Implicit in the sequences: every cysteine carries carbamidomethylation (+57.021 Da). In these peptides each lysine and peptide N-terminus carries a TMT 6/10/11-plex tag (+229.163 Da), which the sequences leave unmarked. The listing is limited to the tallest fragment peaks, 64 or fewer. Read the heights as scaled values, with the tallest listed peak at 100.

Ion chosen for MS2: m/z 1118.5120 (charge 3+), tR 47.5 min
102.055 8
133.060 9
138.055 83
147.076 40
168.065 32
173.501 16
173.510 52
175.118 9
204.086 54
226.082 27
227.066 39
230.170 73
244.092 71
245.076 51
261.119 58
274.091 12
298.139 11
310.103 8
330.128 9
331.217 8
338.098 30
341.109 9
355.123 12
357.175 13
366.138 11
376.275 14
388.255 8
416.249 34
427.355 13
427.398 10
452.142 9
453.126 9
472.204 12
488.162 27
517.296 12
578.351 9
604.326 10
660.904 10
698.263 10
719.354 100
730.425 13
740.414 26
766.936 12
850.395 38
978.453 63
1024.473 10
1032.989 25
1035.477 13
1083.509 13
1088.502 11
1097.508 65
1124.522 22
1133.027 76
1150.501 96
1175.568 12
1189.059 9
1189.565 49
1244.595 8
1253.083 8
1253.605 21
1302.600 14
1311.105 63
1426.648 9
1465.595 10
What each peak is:
mz,ion
147.076,y1 +Q
261.119,y2 +N
416.249,b1 +W
517.296,b2 +T
604.326,b3 +S
719.354,b4 +D
850.395,b5 +M
978.453,b6 +Q
1035.477,b7 +G
1150.501,b8 +D
1465.595,b11 +GEE
1032.989,b14++ +QNK
1097.508,b15++ +E
1133.027,b16++ +A
1189.565,b17++ +L
1253.605,b18++ +Q
1311.105,b19++ +D
244.092,y2-NH3
488.162,y4-NH3
1024.473,b14-NH3++
1088.502,b15-H2O++
1124.522,b16-NH3++
1244.595,b18-H2O++
1302.600,b19-NH3++
388.255,a1
227.066,internal ED-H2O
245.076,internal ED
357.175,internal LQD
472.204,internal QDVE
102.055,E immonium
230.170,tag ion
Best hit: WTSDMQGDGEEQNKEALQDVEDENQ
Reliability: confident
Modified residues: only the fixed ones
Chemical formula: C132[13C]8H215N35[15N]2O56S
Theoretical neutral mass: 3352.5043 Da
Error: +2.9 ppm
Intensity explained: 66%
Backbone bonds with an ion: 17 of 24
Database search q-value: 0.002
Protein's organism: Homo sapiens
Residues the ladder does not order: G9-E11, Q12-K14, V20-E23

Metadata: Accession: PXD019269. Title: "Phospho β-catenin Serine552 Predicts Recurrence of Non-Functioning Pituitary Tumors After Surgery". This sample is of Homo sapiens origin. Sample conditions: material: pituitary tumour tissue; clinical group: non-functioning pituitary tumour; extract: TiO2 phosphopeptide enrichment; tmt channels: non-invasive/non-recurrent (126), invasive (127, 129), recurrent (130); fraction: bRPLC fraction 10. Digestion was done with trypsin. Note that the data were acquired on LTQ Orbitrap with HCD fragmentation.